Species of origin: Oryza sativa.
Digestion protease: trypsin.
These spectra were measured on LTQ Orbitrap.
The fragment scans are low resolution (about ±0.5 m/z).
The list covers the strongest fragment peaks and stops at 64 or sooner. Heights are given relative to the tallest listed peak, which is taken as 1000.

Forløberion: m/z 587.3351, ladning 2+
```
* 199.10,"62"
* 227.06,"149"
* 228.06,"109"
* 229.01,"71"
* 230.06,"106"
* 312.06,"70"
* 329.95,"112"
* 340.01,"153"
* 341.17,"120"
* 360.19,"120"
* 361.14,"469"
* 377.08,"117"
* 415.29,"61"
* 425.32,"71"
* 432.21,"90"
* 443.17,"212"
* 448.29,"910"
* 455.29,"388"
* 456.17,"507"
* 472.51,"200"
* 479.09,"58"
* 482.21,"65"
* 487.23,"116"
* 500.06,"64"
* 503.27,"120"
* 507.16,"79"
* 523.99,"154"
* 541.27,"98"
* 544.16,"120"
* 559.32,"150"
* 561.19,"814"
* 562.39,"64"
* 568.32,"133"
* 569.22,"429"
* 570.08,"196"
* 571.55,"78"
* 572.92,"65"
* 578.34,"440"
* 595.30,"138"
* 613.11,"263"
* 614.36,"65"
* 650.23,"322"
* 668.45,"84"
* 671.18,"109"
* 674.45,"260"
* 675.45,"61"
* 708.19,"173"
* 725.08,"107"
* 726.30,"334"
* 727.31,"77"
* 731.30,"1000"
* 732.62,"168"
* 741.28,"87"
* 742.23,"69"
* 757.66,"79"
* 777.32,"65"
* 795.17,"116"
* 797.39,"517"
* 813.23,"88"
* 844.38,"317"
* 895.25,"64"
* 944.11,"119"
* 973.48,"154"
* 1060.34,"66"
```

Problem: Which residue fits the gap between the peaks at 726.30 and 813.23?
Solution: Measured gap 86.93 versus residue mass 87.03: a match to serine (S).

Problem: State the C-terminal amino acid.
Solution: Arginine, i.e. R.

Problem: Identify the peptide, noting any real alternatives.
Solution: LSELGILSWR
Assignment confidence: confident, 99%

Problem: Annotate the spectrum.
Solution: 731.30 [y6], 448.29 [y3], 561.19 [y4], 361.14 [y2], 578.34 [parent-H2O^2+], 726.30 [b7], 844.38 [y7], 674.45 [y5], 443.17 [b4], 973.48 [y8], 595.30 [b6-H2O], 544.16 [y4-NH3], 487.23 [y8^2+], 329.95 [b3], 813.23 [b8], 727.31 [b7 isotope], 312.06 [b3-H2O], 482.21 [b5-H2O], 562.39 [y4 isotope], 500.06 [b5], 675.45 [y5 isotope], 415.29 [a4]

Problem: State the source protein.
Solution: Acireductone dioxygenase 2 (ARD2, Q10RE5), residues 42 to 51.

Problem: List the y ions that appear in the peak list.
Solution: y2, y3, y4, y5, y6, y7 and y8.